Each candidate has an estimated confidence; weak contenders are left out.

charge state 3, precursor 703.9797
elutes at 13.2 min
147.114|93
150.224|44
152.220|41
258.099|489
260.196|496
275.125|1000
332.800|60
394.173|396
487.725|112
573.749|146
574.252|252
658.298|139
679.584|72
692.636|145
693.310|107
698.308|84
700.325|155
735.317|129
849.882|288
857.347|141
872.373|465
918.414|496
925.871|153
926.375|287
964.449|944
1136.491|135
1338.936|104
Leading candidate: HHHHRGPDGDPSSC[Carbamidomethyl]GTDLK (fairly high)
Modifications: carbamidomethylation on C14 | Chemical formula: C85H128N32O30S | Mass error: -1.0 ppm | Share of listed intensity explained: 70% | Cleavages seen: 8 of 18 | Species: Homo sapiens | Neutral mass: 2108.917 Da | Stretches of unproven order: H4-D8, G9-D10, P11-S13, C14-D17
Fragment matches: 147.114 is y1, 260.196 is y2, 275.125 is b2, 394.173 is b3-18, 487.725 is b8(2+), 573.749 is b10(2+), 658.298 is y18(3+), 693.310 is y6, 698.308 is parent-17(3+), 849.882 is y16(2+), 918.414 is y17(2+), 925.871 is b17(2+), 926.375 is b17(2+) iso1, 964.449 is y9, 1136.491 is y11

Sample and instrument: The sample material stems from Homo sapiens. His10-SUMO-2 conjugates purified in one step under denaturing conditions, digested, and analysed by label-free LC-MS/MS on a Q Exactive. Sample conditions: strain: U2OS; treatment: hydroxyurea; time: 2 h; extract: His10-SUMO-2 conjugate purification (denaturing). The digesting enzyme was trypsin. These are HCD spectra.